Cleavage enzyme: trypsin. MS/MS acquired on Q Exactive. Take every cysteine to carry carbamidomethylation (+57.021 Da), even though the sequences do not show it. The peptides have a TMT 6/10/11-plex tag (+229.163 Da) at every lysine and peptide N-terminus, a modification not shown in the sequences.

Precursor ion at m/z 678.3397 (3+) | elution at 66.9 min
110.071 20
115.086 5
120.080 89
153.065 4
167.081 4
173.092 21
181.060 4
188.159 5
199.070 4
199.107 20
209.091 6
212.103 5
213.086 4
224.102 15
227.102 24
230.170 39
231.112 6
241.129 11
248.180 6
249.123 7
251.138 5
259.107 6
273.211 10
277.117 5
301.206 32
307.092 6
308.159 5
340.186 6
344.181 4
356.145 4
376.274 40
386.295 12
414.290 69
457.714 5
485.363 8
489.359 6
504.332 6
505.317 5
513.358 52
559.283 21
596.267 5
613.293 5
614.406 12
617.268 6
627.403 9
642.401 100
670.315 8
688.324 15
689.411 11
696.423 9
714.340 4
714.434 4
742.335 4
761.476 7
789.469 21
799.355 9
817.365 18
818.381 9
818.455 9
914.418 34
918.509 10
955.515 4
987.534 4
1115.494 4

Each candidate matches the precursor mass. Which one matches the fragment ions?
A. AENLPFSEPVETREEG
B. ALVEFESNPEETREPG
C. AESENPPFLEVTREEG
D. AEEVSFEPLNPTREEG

Candidate B.

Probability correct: 0.99
Assigned peaks: 173.09 (y2); 559.28 (y5); 688.32 (y6); 817.37 (y7); 914.42 (y8); 457.71 (y8(2+)); 1115.49 (y10); 301.21 (b1); 414.29 (b2); 513.36 (b3); 642.40 (b4); 789.47 (b5); 918.51 (b6); 670.32 (y6-H2O); 799.36 (y7-H2O); 987.53 (b7-H2O); 273.21 (a1); 386.30 (a2); 485.36 (a3); 614.41 (a4); 761.48 (a5); 199.11 (PE-CO internal); 209.09 (PE-H2O internal); 212.10 (NP internal); 227.10 (PE internal); 249.12 (EF-CO internal); 259.11 (EF-H2O internal); 277.12 (EF internal); 356.15 (PEE internal); 613.29 (PEETR internal); 742.34 (PEETRE internal); 120.08 (imm F); 230.17 (cleaved tag)